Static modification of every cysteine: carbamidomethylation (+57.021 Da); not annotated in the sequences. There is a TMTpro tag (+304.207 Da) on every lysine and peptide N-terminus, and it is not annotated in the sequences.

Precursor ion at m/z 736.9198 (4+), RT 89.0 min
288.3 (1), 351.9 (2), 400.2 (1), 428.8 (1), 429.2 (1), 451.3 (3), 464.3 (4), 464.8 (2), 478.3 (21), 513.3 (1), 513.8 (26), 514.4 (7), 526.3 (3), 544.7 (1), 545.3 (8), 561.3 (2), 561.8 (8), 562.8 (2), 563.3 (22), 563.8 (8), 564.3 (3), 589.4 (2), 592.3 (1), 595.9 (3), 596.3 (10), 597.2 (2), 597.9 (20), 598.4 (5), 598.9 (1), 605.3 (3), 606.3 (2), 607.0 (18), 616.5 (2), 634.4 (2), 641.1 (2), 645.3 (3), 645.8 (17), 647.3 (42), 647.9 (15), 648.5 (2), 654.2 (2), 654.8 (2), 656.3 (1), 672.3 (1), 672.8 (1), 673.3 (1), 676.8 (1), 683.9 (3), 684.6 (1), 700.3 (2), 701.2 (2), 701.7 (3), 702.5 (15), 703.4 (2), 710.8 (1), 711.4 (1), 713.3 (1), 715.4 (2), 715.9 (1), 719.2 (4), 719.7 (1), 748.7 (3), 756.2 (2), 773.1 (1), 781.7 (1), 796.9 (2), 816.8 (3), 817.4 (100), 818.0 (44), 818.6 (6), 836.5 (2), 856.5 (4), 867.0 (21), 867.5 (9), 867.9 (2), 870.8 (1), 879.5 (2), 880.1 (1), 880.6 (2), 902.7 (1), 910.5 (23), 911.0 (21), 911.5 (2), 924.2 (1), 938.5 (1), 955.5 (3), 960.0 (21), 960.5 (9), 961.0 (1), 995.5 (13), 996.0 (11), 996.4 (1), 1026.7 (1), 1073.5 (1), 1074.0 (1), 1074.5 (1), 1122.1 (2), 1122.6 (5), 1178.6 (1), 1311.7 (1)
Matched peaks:
| m/z | ion |
|---|---|
| 478.3 | b7^2 |
| 513.8 | b8^2 |
| 545.3 | y12^3 |
| 561.3 | a3 |
| 563.3 | b9^2 |
| 589.4 | b3 |
| 607.0 | b10^2 |
| 647.3 | b11-18^2 |
| 702.5 | b4 |
| 703.4 | b4 M+1 |
| 817.4 | y12^2 |
| 856.5 | b6 |
| 867.0 | y13^2 |
| 910.5 | y14^2 |
| 955.5 | b7 |
| 960.0 | y15^2 |
| 995.5 | y16^2 |
Match: GLNLPGVAVSVPALSDKDEADLR (0.99)
Calculated mass: 2943.6526 Da | Cleavages seen: 8 of 22 | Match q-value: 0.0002 | Protein match: Pyruvate kinase (KY5_1972c, A0A291Q5B4) | Protein positions: 156-178 | Neutral mass: 2943.650 Da

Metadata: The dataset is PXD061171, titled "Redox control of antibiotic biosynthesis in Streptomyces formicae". The sample derives from Streptomyces formicae. Protein cleavage by trypsin. MS instrument: Orbitrap Eclipse | fragmentation: CID. Expect fragment mass errors of up to 0.5 m/z.